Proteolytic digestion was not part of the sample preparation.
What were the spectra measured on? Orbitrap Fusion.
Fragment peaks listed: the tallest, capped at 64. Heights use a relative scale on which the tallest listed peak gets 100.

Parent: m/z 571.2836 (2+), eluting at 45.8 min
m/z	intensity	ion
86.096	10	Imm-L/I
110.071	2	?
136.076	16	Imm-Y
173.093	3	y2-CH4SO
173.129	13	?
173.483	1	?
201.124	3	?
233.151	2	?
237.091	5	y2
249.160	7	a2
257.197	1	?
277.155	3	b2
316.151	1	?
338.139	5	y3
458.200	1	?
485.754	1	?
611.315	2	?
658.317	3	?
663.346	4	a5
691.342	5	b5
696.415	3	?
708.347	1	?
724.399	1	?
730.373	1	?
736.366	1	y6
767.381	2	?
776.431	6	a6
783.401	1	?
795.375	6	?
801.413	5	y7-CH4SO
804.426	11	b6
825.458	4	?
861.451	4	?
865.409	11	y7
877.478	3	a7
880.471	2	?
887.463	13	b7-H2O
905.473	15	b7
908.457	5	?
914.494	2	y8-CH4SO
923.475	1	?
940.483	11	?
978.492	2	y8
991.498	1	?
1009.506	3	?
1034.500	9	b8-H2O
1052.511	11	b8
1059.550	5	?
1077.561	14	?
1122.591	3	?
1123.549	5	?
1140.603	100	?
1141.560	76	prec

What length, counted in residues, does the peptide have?
9 amino acid residues.

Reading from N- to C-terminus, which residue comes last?
Residue: alanine (A).

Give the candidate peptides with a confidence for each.
- YLERELTM[Oxidation]A: 0.99

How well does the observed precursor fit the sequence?
The theoretical value, m/z 571.2815, yields a relative error of +3.6 ppm.

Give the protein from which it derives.
5'-3' exoribonuclease 2 (XRN2, Q9H0D6), residues 312 to 320.